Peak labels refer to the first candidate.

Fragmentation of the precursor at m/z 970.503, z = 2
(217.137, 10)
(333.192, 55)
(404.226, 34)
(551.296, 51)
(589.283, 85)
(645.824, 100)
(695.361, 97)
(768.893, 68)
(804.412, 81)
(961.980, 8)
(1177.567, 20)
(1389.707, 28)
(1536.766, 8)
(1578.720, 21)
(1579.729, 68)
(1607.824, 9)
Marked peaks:
333.19,y2
404.23,y3
551.30,y4
1177.57,b10
589.28,b10(2+)
645.82,b11(2+)
1389.71,b12
695.36,b12(2+)
1536.77,b13
768.89,b13(2+)
1607.82,b14
804.41,b14(2+)
961.98,parent-NH3(2+)
Peptide call: RAPTEQEIHDLVFAWK - 0.90
Modifications: none
Elemental formula: C89H134N24O25
Cleavages seen: 5 of 15
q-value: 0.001
Protein: Bifunctional purine biosynthesis protein PurH (purH, Q88DK3)
Protein's organism: Pseudomonas putida
Order taken from the database: R1-D10, W15-K16

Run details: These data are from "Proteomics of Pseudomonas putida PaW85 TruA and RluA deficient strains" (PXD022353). Source organism: Pseudomonas putida KT2440. Experimental condition: strain: PaW85 (KT2440 isogenic); material: whole cells; genotype: truA deletion; medium: M9 glucose + casamino acids; time: mid-log phase. The protease here was trypsin. Tandem mass spectra were obtained on LTQ Orbitrap XL.